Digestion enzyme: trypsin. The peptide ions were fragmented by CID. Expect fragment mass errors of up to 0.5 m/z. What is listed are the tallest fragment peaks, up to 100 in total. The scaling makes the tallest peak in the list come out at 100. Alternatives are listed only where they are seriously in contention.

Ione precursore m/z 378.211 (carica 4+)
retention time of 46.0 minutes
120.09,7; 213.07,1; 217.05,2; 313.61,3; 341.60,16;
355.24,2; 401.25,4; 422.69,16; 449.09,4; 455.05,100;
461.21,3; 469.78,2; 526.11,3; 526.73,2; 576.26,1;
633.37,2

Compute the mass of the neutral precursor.
Neutral mass: 1508.815 Da; formula: (m/z − 1.00728) × 4.

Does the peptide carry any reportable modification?
No, none to report.

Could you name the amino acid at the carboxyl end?
The residue is lysine (K).

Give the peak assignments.
ion	m/z
y7²⁺	401.25
y8²⁺ +H	469.78
y8³⁺	313.61
y9²⁺ +I	526.11
y11²⁺ +DV	633.37
y11³⁺	422.69
y4 or y12³⁺	455.05

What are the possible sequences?
FPDVIHAFKPNPK 0.99

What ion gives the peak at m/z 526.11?
The identity of the m/z 526.11 peak is y9²⁺: the last 9 residues (IHAFKPNPK), charge 2+.

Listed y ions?
y7, y8, y9 and y11.

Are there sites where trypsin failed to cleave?
None present.